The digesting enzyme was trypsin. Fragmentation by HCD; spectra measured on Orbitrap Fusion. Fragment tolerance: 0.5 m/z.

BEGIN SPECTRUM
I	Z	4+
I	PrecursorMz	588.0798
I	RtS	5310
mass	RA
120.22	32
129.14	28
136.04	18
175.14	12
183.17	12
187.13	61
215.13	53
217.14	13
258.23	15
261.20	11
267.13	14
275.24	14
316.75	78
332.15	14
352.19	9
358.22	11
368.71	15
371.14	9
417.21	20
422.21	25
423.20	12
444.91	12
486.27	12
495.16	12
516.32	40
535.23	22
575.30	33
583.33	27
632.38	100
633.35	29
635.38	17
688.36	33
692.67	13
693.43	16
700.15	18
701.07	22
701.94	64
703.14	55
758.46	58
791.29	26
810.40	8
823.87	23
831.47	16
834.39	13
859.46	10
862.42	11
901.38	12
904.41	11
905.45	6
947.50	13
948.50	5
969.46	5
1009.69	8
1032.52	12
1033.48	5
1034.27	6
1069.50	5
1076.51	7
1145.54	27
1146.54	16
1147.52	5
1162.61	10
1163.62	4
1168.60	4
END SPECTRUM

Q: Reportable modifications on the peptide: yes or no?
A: No reportable modification.

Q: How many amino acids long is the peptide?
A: Residues: 20.

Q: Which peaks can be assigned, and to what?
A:
275.24  y2
422.21  y3
535.23  y4
632.38  y5
316.75  y5^2
352.19  y6^2
834.39  y7
947.50  y8
1076.51  y9
831.47  y14^2
575.30  b5
688.36  b6
904.41  b8
1032.52  b9
1145.54  b10
701.94  b12^2
758.46  b13^2
823.87  b14^2
859.46  b15^2
486.27  b4-H2O
692.67  b18^3 or b12-H2O^2
120.22  immonium F
136.04  immonium Y
633.35  y5+i
905.45  b8+i
948.50  y8+i
1033.48  b9+i
1146.54  b10+i

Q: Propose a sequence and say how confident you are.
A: LRAYALSEQLKEIMAPLFQK
Certainty: 99%

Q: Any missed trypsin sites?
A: Yes, 2; the enzyme did not cut after R2 and K11.